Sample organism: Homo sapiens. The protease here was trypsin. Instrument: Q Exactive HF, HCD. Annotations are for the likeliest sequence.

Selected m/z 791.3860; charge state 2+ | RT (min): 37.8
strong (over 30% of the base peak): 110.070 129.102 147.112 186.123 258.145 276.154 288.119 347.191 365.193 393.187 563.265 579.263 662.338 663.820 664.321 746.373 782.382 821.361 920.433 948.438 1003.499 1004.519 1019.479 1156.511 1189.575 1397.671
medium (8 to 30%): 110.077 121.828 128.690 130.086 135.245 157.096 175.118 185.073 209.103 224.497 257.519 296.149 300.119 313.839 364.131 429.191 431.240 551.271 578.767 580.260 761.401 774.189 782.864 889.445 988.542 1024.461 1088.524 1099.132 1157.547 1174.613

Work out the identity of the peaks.
147.11 [y1], 276.15 [y2], 347.19 [y3], 563.27 [y5], 662.34 [y6], 761.40 [y7], 889.45 [y8], 1003.50 [y9], 1189.58 [y10], 663.82 [y11^2], 1397.67 [y12], 393.19 [b4], 579.26 [b5], 821.36 [b7], 920.43 [b8], 129.10 [y1-H2O], 130.09 [y1-NH3], 258.15 [y2-H2O], 1088.52 [b10-H2O], 157.10 [a2], 365.19 [a4], 551.27 [a5], 782.38 [p-H2O^2], 782.86 [p-NH3^2], 209.10 [int AH], 288.12 [int SEA], 110.07 [H immonium], 664.32 [y11^2 iso1]

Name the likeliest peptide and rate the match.
SPAHWNQVVSEAEK (almost certain, 99%)

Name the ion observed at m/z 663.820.
Ion: y11^2. m/z: 663.820. Corresponds to the last 11 residues (HWNQVVSEAEK), charge 2+.

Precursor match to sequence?
Taking 791.3864 as the calculated m/z, the error equals -0.6 ppm.